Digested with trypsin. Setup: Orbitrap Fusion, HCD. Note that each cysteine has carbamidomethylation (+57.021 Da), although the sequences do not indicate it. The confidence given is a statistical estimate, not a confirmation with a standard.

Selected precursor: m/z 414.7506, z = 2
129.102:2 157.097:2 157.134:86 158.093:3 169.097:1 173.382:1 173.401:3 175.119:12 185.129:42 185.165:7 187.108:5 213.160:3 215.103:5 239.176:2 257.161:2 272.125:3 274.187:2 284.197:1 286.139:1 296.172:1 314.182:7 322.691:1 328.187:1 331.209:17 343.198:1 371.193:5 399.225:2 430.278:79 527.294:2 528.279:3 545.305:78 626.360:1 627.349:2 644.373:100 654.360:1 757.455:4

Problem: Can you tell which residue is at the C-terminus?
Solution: It is arginine (R).

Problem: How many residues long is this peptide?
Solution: Residues: 8.

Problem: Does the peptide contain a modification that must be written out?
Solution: Negative.

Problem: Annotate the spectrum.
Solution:
129.10 → VG-CO internal
157.10 → VG internal
157.13 → a2
158.09 → y1-NH3
175.12 → y1
185.13 → b2
185.17 → LV-CO internal
187.11 → VD-CO internal
213.16 → LV internal
215.10 → VD internal
257.16 → y2-NH3
272.13 → DVG internal
274.19 → y2
284.20 → b3
314.18 → y3-NH3
322.69 → y6 2+
328.19 → LVD internal
331.21 → y3
371.19 → VDVG internal
399.23 → b4
430.28 → y4
527.29 → y5-H2O
528.28 → y5-NH3
545.31 → y5
626.36 → y6-H2O
627.35 → y6-NH3
644.37 → y6
757.46 → y7

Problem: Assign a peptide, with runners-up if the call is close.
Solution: ALVDVGVR (prob. 0.99)

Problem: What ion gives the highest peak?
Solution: The ion at m/z 644.373 is y6, corresponding to the last 6 residues (VDVGVR), charge 1+.

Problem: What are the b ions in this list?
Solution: b2, b3 and b4.

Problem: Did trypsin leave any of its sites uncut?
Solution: No missed cleavages.

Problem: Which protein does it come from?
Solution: 3-oxoacyl-[acyl-carrier-protein] reductase FabG (fabG1, A0A0D8FXX1), residues 24 to 31.